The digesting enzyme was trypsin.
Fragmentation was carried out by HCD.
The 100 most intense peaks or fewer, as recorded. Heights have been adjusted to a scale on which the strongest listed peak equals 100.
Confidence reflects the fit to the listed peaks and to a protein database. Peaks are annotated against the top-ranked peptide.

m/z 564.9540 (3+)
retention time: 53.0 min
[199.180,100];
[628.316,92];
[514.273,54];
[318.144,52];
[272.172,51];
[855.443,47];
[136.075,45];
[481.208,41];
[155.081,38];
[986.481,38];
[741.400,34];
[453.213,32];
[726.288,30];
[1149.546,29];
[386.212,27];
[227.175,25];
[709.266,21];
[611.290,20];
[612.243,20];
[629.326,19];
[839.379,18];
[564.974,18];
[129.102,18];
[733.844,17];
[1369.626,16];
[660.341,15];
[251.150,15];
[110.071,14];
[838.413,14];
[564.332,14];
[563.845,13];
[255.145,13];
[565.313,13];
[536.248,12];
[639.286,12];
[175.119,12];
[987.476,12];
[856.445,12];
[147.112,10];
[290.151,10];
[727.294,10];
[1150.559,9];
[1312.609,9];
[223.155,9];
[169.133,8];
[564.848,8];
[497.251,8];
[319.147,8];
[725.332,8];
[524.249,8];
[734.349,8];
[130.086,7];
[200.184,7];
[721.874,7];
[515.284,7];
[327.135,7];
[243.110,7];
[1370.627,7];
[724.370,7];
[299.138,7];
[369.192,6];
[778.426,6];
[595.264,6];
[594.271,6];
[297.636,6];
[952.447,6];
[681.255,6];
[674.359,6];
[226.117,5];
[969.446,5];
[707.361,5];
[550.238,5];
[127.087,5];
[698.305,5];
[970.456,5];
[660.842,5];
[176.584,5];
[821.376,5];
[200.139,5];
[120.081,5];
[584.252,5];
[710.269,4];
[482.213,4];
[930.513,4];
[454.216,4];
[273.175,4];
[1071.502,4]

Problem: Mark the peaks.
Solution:
199.180 → a2+
628.316 → y5+
514.273 → y4+
318.144 → PGY internal
272.172 → y2+
855.443 → y7+
136.075 → immonium Y
481.208 → PGYY internal
155.081 → PG internal
986.481 → y8+
741.400 → y6+
726.288 → PGYYMN internal
1149.546 → y9+
386.212 → y3+
227.175 → b2+
611.290 → y5-NH3+
733.844 → y12++
1369.626 → y11+
838.413 → b7+
255.145 → y2-NH3+
175.119 → y1+
987.476 → y8+ iso1
856.445 → y7+ iso1
727.294 → PGYYMN internal iso1
1150.559 → y9+ iso1
1312.609 → y10+
497.251 → y4-NH3+
319.147 → PGY internal iso1
725.332 → y12-NH3++
734.349 → y12++ iso1
200.184 → a2+ iso1
327.135 → YY internal
243.110 → NQ internal
1370.627 → y11+ iso1
724.370 → y6-NH3+
299.138 → YY-CO internal
369.192 → y3-NH3+
127.087 → PG-CO internal
482.213 → PGYY internal iso1
273.175 → y2+ iso1

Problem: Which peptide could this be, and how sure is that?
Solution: LLPGYYMNLNQNPR (99%)

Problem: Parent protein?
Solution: Phosphatidylinositol 4-phosphate 5-kinase type-1 alpha (PIP5K1A, Q99755, Homo sapiens), residues 207 to 220; number of other genes with the same peptide: 5.

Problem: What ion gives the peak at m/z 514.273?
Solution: m/z 514.273 is labelled y4+, which refers to the last 4 residues (QNPR), charge 1+.